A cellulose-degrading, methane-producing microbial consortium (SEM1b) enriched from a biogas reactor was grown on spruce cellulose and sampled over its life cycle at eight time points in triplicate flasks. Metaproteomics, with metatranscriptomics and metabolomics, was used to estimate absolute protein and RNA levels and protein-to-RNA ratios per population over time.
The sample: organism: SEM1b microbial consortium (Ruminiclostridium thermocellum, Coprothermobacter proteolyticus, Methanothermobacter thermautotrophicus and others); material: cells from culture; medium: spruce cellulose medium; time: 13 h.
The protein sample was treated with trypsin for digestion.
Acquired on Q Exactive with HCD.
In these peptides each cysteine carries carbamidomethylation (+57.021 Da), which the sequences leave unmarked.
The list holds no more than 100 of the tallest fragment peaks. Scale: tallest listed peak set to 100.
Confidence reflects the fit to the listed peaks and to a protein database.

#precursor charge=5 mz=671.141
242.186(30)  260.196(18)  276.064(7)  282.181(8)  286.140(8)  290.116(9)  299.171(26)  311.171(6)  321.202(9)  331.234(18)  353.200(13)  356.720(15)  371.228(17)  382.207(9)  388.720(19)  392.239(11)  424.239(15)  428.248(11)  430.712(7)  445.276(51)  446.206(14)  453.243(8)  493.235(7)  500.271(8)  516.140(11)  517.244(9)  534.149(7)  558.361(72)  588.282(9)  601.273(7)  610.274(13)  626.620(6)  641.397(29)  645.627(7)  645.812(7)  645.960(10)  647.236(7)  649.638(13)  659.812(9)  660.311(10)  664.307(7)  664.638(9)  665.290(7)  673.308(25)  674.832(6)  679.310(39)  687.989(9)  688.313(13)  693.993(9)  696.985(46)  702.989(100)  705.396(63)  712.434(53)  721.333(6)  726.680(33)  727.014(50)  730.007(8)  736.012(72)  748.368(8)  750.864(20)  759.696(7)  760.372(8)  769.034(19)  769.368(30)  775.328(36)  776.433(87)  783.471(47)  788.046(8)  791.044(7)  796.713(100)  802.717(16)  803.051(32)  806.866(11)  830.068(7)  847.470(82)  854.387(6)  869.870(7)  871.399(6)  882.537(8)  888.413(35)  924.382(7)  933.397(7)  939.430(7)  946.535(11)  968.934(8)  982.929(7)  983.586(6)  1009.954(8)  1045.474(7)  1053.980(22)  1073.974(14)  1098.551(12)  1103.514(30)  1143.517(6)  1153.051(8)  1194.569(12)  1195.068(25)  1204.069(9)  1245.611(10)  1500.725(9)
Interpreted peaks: y2 260.196, y3 331.234, y4 445.276, y5 558.361, y6 705.396, y6^2+ 353.200, y7 776.433, y7^2+ 388.720, y8 847.470, y8^2+ 424.239, y9 946.535, b2 242.186, b3 371.228, b4 500.271, b6 775.328, b7 888.413, b8^2+ 493.235, b9 1098.551, b10 1245.611, b13^2+ 806.866, b15^2+ 939.430, b15^3+ 626.620, b16^3+ 645.627, b17^3+ 679.310, b18^2+ 1053.980, b18^3+ 702.989, b19^2+ 1103.514, b19^3+ 736.012, b20^2+ 1153.051, b20^3+ 769.034, b21^3+ 802.717, y4-NH3 428.248, y6-CH4SO 641.397, y6-CH4SO^2+ 321.202, y7-CH4SO 712.434, y7-CH4SO^2+ 356.720, y8-CH4SO 783.471, y8-CH4SO^2+ 392.239, y9-CH4SO 882.537, y10-CH4SO 983.586, b17-NH3^2+ 1009.954, b18-NH3^2+ 1045.474, b21-H2O^2+ 1194.569, b21-NH3^2+ 1195.068, internal CD 276.064, internal AAM[Oxidation] 290.116, internal INA 299.171, internal AM[Oxidation]IN 446.206, internal EECD 534.149, b16^3+ isotope 645.960, b20^3+ isotope 769.368, b21^3+ isotope 803.051
Putative peptide: LKEECDIPIFHDDQHGTAVVTVAAM[Oxidation]INALK
Confidence: 99%
Molecular formula: C146H235N39O47S2 | Matched intensity: 68% | Backbone bonds with an ion: 23 of 29 | Protein: Malic protein NAD-binding protein (Cthe_0344, A3DCA3) | Precursor neutral mass: 3350.669 Da | Residues the ladder does not order: L1-K2, C5-D6, H11-D13, Q14-H15, L29-K30